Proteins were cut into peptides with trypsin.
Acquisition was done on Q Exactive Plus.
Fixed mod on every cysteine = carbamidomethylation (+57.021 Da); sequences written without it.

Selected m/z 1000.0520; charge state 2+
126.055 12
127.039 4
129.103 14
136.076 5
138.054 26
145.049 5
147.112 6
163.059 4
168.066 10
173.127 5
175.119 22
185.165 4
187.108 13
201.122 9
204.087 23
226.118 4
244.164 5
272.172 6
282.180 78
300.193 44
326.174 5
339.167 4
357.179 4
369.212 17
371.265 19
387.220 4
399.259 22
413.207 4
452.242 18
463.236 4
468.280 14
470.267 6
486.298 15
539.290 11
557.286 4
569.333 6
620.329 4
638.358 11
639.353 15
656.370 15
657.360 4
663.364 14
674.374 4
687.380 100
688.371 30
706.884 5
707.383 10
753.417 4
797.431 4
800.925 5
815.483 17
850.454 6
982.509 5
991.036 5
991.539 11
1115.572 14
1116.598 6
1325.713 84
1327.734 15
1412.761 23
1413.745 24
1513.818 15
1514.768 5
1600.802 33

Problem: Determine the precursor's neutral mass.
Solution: The calculation (m/z − 1.00728) × 2 returns 1998.089 Da.

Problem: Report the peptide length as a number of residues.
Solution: Peptide length = 20 residues.

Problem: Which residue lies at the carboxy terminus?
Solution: R (arginine).

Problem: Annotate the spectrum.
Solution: [(175.119, "y1"), (687.380, "y7"), (815.483, "y8"), (1115.572, "y11"), (1325.713, "y13"), (663.364, "y13 2+"), (1412.761, "y14"), (706.884, "y14 2+"), (1513.818, "y15"), (1600.802, "y16"), (800.925, "y16 2+"), (850.454, "y17 2+"), (187.108, "b2"), (300.193, "b3"), (399.259, "b4"), (486.298, "b5"), (674.374, "b7"), (282.180, "b3-H2O"), (468.280, "b5-H2O"), (569.333, "b6-H2O"), (656.370, "b7-H2O"), (753.417, "b8-H2O"), (371.265, "a4"), (991.036, "prec-H2O 2+"), (991.539, "prec-NH3 2+"), (173.127, "internal-SL-CO"), (201.122, "internal-SL"), (326.174, "internal-PID"), (413.207, "internal-SPID")]

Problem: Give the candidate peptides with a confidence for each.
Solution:
1. VSLVSTSPIDGQKPGTSGLR | secure

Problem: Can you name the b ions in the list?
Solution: b2, b3, b4, b5 and b7.

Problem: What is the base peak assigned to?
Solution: m/z 687.380 corresponds to y7, i.e. the last 7 residues (PGTSGLR), charge 1+.

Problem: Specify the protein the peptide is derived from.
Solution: Probable phosphoglucomutase, cytoplasmic 2 (At1g70730, Q9SGC1), residues 6 to 25 (shared; other genes: 3).